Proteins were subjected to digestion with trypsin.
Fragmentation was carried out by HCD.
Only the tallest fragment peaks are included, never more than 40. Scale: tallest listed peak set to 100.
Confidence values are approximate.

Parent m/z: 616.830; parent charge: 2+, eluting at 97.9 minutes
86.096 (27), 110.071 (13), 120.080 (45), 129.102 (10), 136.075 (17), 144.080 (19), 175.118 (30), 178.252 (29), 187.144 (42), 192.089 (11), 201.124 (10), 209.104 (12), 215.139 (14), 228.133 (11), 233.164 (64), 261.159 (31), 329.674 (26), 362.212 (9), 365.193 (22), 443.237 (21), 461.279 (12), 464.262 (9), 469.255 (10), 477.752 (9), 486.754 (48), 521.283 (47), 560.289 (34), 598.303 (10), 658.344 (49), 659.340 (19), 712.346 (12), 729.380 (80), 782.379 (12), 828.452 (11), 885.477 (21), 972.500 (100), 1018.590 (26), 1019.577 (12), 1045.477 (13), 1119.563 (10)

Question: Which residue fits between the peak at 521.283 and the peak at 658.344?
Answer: A residue mass of 137.059, that of histidine (H), matches the observed gap of 137.061.

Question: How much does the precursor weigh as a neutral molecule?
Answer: The value is 1231.645 Da, the product of (m/z − 1.00728) and 2.

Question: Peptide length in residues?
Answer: The peptide is 12 residues long.

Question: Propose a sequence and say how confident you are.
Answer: {"LFSGVAHGFAAR": "confident"}

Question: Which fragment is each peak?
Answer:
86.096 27 immonium L/I
110.071 13 immonium H
120.080 45 immonium F
129.102 10 ?
136.075 17 ?
144.080 19 ?
175.118 30 y(1)
178.252 29 ?
187.144 42 ?
192.089 11 ?
201.124 10 ?
209.104 12 internal AH
215.139 14 ?
228.133 11 internal GVA
233.164 64 a(2)
261.159 31 b(2)
329.674 26 y(6)++
362.212 9 ?
365.193 22 y(7)++
443.237 21 y(9)++
461.279 12 ?
464.262 9 y(4)
469.255 10 ?
477.752 9 y(10)-H2O++
486.754 48 y(10)++
521.283 47 y(5)
560.289 34 y(11)++
598.303 10 ?
658.344 49 y(6)
659.340 19 ?
712.346 12 y(7)-NH3
729.380 80 y(7)
782.379 12 ?
828.452 11 y(8)
885.477 21 y(9)
972.500 100 y(10)
1018.590 26 ?
1019.577 12 ?
1045.477 13 ?
1119.563 10 y(11)

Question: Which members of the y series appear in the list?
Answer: y1, y4, y5, y6, y7, y8, y9, y10 and y11.